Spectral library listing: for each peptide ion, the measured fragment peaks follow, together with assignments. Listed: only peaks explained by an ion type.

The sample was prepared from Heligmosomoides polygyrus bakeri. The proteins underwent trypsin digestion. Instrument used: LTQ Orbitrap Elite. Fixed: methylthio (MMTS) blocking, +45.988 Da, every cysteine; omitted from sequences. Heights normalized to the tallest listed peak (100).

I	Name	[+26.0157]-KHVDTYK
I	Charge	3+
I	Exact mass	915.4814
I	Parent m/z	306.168
(136.074, 100) [Imm-Y] (275.151, 61) [b2-NH3] (129.100, 49) [y1-H2O] (253.640, 49) [b4²⁺] (147.111, 45) [y1] (526.252, 43) [y4] (292.177, 41) [b2] (310.176, 33) [y2] (411.224, 22) [y3] (146.592, 22) [b2²⁺]
(245.124, 18) [b4-NH3²⁺] (506.271, 15) [b4] (127.123, 15) [a1] (489.248, 14) [b4-NH3] (589.309, 12) [b5-H2O] (607.322, 12) [b5] (300.491, 10) [precursor-NH3³⁺] (295.158, 10) [b5-H2O²⁺] (374.218, 10) [b3-NH3] (508.239, 9) [y4-H2O]
(155.117, 5) [b1] (391.244, 5) [b3] (196.126, 4) [b3²⁺] (215.103, 3) [internal VD]
Match confidence: 0.85

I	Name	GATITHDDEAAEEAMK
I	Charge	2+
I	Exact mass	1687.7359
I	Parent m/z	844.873
(673.780, 100) [y12²⁺] (1346.552, 91) [y12] (1245.504, 84) [y11] (835.870, 81) [precursor-H2O²⁺] (1108.445, 73) [y10] (623.256, 69) [y11²⁺] (230.113, 63) [b3] (780.845, 49) [y14²⁺] (278.153, 47) [y2] (1411.598, 40) [b14]
(349.190, 37) [y3] (730.321, 36) [y13²⁺] (1211.512, 33) [b12] (147.112, 33) [y1] (1340.557, 33) [b13] (606.263, 32) [b12²⁺] (1082.472, 31) [b11] (993.422, 30) [y9] (1011.438, 26) [b10] (670.784, 26) [b13²⁺]
(325.187, 24) [b4-H2O] (478.234, 23) [y4] (444.246, 19) [b5] (541.742, 19) [b11²⁺] (696.331, 18) [b7] (940.400, 17) [b9] (212.103, 17) [b3-H2O] (581.305, 17) [b6] (678.316, 16) [y6] (811.353, 16) [b8]
(749.351, 16) [y7] (343.197, 16) [b4] (878.394, 15) [y8] (1542.641, 15) [b15] (563.296, 14) [b6-H2O] (426.234, 12) [b5-H2O] (315.202, 12) [a4] (110.070, 11) [Imm-H] (706.303, 9) [b14²⁺] (102.054, 9) [Imm-E]
(771.844, 9) [y14-H2O²⁺] (239.114, 9) [internal TH] (664.781, 8) [y12-H2O²⁺] (104.052, 7) [Imm-M]
Match confidence: 0.99

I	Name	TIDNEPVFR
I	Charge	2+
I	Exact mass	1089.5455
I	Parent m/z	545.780
(187.143, 100) [a2] (876.420, 82) [y7] (518.309, 31) [y4] (761.394, 17) [y6] (215.138, 15) [b2] (859.401, 6) [y7-NH3] (175.117, 6) [y1] (647.352, 6) [y5] (330.165, 4) [b3] (322.187, 3) [y2]
(501.278, 2) [y4-NH3] (359.120, 2) [internal DNE] (573.253, 2) [b5] (197.128, 2) [b2-H2O] (989.508, 2) [y8] (444.208, 1) [b4] (629.342, 1) [y5-H2O]
Match confidence: 0.99

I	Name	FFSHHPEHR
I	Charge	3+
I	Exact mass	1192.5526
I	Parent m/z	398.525
(120.080, 100) [Imm-F] (538.273, 56) [y4] (523.750, 38) [y8²⁺] (450.215, 34) [y7²⁺] (675.332, 25) [y5] (267.149, 22) [a2] (338.169, 19) [y5²⁺] (225.098, 17) [internal SH] (110.070, 16) [Imm-H] (406.699, 15) [y6²⁺]
(269.640, 14) [y4²⁺] (312.177, 14) [y2] (175.118, 10) [y1] (362.157, 9) [internal SHH] (372.167, 8) [internal FSH] (344.146, 8) [internal SHH-H2O] (514.744, 6) [y8-H2O²⁺] (441.219, 6) [y3] (509.226, 5) [internal FSHH] (354.156, 4) [internal FSH-H2O]
(275.124, 4) [internal HH] (197.103, 3) [internal SH-CO] (295.145, 3) [b2] (349.501, 3) [y8³⁺] (329.165, 2) [y5-H2O²⁺] (247.128, 2) [internal HH-CO] (501.222, 2) [b4-H2O] (235.106, 1) [internal FS] (812.389, 1) [y6]
Match confidence: 0.99